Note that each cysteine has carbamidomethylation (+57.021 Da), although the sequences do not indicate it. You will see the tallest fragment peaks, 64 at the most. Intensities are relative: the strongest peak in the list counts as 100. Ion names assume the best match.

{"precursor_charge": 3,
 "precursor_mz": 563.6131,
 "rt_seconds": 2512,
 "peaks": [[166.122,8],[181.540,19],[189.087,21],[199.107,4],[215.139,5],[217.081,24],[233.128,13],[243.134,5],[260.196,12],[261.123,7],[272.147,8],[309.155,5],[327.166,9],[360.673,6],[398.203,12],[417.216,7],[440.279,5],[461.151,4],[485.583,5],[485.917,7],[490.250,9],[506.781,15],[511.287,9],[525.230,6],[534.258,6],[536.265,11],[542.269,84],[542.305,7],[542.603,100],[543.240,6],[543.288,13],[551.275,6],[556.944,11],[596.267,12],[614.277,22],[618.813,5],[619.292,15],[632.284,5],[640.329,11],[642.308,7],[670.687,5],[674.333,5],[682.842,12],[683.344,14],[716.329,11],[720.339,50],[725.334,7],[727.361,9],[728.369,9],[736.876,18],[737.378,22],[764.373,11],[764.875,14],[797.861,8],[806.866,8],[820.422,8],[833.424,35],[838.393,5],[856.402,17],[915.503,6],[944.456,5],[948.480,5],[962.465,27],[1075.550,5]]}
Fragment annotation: [(720.339, "y6"), (833.424, "y7"), (962.465, "y8"), (217.081, "b2"), (614.277, "b6"), (737.378, "y13(2+) M+1"), (189.087, "a2"), (736.876, "y13(2+)"), (856.402, "b8"), (619.292, "y5"), (398.203, "int. PTQA"), (596.267, "b6-H2O"), (260.196, "y2"), (640.329, "int. PTQALE"), (728.369, "y13-NH3(2+)"), (727.361, "b7"), (511.287, "int. PTQAL"), (490.250, "y4"), (327.166, "int. PTQ"), (417.216, "y7(2+)"), (543.240, "b5"), (360.673, "y6(2+)"), (525.230, "b5-H2O"), (838.393, "b8-H2O"), (944.456, "y8-H2O"), (309.155, "int. PTQ-H2O"), (1075.550, "y9"), (461.151, "int. TEDD")]
Best hit: SEPTQALELTEDDIK - 99%
PTMs: none; Elemental formula: C71H117N17O30; Theoretical neutral mass: 1687.8152 Da; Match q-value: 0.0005; Protein match: Thioredoxin-like protein 1 (TXNL1, O43396); Residues: 212-226; Taxon: Homo sapiens; Order taken from the database: S1-E2, P3-Q5, I14-K15

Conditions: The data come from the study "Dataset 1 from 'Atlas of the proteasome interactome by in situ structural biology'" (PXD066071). Material from Homo sapiens was analysed. Cells crosslinked with SDA and UV, streptavidin pull-down, TEV elution, digestion; peptides fractionated by size exclusion (Superdex 30) then SCX; Orbitrap Eclipse, BoxCar acquisition, optional FAIMS. Conditions of this sample: treatment: in situ SDA crosslinking with UV; fraction: SEC fraction 8. The proteins had been digested by trypsin. The peptides were measured on Orbitrap Eclipse.